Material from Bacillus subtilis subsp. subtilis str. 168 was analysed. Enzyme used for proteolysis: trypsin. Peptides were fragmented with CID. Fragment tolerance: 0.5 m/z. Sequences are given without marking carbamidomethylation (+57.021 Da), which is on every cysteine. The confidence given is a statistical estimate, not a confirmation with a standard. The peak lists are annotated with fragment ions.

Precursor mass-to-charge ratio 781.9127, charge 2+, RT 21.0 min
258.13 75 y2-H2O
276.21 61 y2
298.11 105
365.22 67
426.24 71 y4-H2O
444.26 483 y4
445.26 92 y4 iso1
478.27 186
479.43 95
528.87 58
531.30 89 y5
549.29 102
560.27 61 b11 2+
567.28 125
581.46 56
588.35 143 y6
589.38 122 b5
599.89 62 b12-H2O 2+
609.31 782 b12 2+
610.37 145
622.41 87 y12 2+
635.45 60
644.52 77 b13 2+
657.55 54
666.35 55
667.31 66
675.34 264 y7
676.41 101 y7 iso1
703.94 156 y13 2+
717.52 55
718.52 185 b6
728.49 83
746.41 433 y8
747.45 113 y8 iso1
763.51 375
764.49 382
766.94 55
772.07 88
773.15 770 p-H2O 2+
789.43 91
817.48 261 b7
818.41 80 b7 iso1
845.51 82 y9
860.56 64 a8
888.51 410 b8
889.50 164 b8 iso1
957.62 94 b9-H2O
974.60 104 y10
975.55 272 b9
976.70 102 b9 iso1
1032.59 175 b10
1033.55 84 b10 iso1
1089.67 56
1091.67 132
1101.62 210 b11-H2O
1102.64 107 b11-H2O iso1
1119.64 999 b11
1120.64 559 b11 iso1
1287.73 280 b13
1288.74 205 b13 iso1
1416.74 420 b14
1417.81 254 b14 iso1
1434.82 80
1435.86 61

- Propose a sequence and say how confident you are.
  GVYIREVASGSPAEK [99%]

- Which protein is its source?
  Serine protease Do-like HtrA (htrA, O34358), residues 373 to 387.

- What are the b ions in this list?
  b5, b6, b7, b8, b9, b10, b11, b12, b13 and b14.